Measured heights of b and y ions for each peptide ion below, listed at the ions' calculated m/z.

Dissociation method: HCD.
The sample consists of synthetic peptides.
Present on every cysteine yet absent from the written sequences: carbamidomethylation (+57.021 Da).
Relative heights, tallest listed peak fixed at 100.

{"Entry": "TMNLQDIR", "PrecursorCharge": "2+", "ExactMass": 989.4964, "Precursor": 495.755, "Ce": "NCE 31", "mz": [175.119,233.095,288.203,347.138,379.711,403.230,460.222,531.289,644.373,758.416,889.456], "h": [13,23,55,11,1,10,3,23,25,100,4], "assignment": ["y1","b2","y2","b3","y6++","y3","b4","y4","y5","y6","y7"]}

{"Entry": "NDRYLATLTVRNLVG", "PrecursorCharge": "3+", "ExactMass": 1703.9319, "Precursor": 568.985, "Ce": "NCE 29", "mz": [175.108,386.178,417.709,474.251,524.775,558.336,652.359,657.404,662.326,709.381,733.363,758.452,765.923,815.457,834.410,871.536,947.495,972.584], "h": [11,2,5,3,2,5,5,12,6,72,13,31,100,6,20,6,5,3], "assignment": ["y2","b3","b7++","b8++","b9++","y5","b11++","y6","b5","b12++","b6","y7","b13++","b14++","b7","y8","b8","y9"]}

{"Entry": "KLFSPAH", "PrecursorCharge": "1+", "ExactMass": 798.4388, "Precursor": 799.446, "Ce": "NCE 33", "mz": [156.077,227.114,242.186,324.167,389.255,411.199,476.287,558.267,644.377,671.351], "h": [100,13,3,83,4,31,10,20,22,7], "assignment": ["y1","y2","b2","y3","b3","y4","b4","y5","b6","y6"]}

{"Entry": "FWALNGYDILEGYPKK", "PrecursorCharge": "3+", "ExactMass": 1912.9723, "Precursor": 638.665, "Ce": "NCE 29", "mz": [147.113,268.166,334.155,372.261,405.192,417.740,518.276,535.324,592.345,632.319,641.838,689.341,698.859,721.388,755.401,790.920,834.472,883.959,947.556,967.431,1062.583,1080.515,1225.646,1282.668,1396.711], "h": [23,5,37,26,16,5,4,4,26,10,12,5,38,27,27,100,37,16,11,14,26,7,6,9,10], "assignment": ["y1","y4++","b2","y3","b3","y7++","b4","y4","y5","b5","y11++","b6","y12++","y6","y13++","y14++","y7","y15++","y8","b8","y9","b9","y10","y11","y12"]}